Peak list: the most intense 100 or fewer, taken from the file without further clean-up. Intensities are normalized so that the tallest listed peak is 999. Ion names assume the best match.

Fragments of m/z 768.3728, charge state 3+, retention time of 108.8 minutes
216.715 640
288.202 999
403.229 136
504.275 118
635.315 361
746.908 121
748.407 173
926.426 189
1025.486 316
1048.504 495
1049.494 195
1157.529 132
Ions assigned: 288.202 y2; 403.229 y3; 504.275 y4; 635.315 y5; 748.407 y6; 1048.504 y9; 926.426 b8; 1025.486 b9
Rank 1: YGFSKDEVVMVGDQLMTDIR - 90%
Modifications: none; Chemical formula: C100H159N25O33S2; Precursor mass error: -0.3 ppm; Explained intensity: 72%; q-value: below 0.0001; Protein match: YqeG family HAD IIIA-type phosphatase (IGS65_009370, A0AAX1K270); Taxon: Streptococcus mutans; Measured neutral mass: 2302.097 Da; Residues the ladder does not order: Y1-V8, M10-V11, G12-Q14, I19-R20

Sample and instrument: Sample origin: Streptococcus mutans serotype C. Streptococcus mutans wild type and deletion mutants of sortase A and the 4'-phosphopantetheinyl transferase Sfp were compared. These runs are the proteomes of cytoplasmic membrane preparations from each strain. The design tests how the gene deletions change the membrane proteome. Proteolysis was carried out with trypsin. Run on Q Exactive HF.